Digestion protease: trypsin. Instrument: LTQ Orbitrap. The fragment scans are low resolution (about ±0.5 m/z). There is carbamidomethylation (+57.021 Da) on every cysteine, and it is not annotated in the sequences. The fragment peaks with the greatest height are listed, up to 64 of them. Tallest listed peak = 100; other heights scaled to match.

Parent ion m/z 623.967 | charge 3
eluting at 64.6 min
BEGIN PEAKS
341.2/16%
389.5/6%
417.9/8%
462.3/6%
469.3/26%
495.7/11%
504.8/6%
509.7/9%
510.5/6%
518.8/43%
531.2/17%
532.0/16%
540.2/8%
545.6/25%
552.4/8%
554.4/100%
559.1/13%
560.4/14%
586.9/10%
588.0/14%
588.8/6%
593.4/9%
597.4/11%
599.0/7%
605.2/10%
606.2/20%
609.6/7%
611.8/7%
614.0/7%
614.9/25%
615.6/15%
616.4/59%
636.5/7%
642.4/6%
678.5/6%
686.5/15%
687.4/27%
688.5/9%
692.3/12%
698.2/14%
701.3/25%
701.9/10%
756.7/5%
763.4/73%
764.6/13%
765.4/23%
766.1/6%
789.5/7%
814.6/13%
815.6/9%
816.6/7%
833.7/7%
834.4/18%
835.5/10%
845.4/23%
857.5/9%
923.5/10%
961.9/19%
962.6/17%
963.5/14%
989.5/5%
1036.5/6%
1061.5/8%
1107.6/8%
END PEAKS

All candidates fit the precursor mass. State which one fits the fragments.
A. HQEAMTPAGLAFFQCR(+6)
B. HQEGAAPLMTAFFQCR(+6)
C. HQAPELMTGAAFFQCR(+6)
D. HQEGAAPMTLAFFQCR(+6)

The answer is A, HQEAMTPAGLAFFQCR(+6).

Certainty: firm, 99%
Interpreted peaks: 341.2 y2 | 417.9 y6(2+) | 462.3 b9(2+) | 469.3 y3 | 509.7 b10-H2O(2+) | 518.8 b10(2+) | 554.4 b11(2+) | 586.9 y10(2+) | 597.4 b5 | 616.4 y4 | 692.3 b13-H2O(2+) | 698.2 b6 | 701.3 b13(2+) | 763.4 y5 | 765.4 b14(2+) | 834.4 y6 | 835.5 y6 13C | 845.4 b15(2+) | 923.5 b9 | 1036.5 b10 | 1107.6 b11